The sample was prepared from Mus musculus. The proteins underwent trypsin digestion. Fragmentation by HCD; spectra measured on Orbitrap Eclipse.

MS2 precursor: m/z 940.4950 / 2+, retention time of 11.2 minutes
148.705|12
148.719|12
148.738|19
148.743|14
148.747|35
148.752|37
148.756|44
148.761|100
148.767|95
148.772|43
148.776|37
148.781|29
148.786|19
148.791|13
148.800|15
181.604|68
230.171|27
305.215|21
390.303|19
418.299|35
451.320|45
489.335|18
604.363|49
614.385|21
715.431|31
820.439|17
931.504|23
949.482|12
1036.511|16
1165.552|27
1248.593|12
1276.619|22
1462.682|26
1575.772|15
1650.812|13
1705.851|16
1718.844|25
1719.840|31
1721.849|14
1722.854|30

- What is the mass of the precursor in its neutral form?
  Applying (m/z − 1.00728) × 2 yields 1878.975 Da.

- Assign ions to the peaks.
  451.320 -> y1 +K[TMTpro]; 614.385 -> y2 +Y; 715.431 -> y3 +T; 931.504 -> y5 +SE; 1276.619 -> y8 +SEE; 1462.682 -> y10 +AD; 418.299 -> b1 +[TMTpro]-I; 489.335 -> b2 +A; 604.363 -> b3 +D; 820.439 -> b5 +SE; 949.482 -> b6 +E; 1036.511 -> b7 +S; 1165.552 -> b8 +E; 1248.593 -> b9-H2O; 390.303 -> a1; 305.215 -> tag ion

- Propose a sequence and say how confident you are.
  [TMTpro]-IADSEESETYK[TMTpro] (confidence 99%)

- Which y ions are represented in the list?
  y1, y2, y3, y5, y8 and y10.

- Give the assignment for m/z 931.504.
  What appears at m/z 931.504 is y5, namely the last 5 residues (SETYK), charge 1+.

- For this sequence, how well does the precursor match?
  Calc. m/z 940.4927, error +2.5 ppm.

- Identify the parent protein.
  Replication termination factor 2 (Rtf2, Q99K95), residues 270 to 280.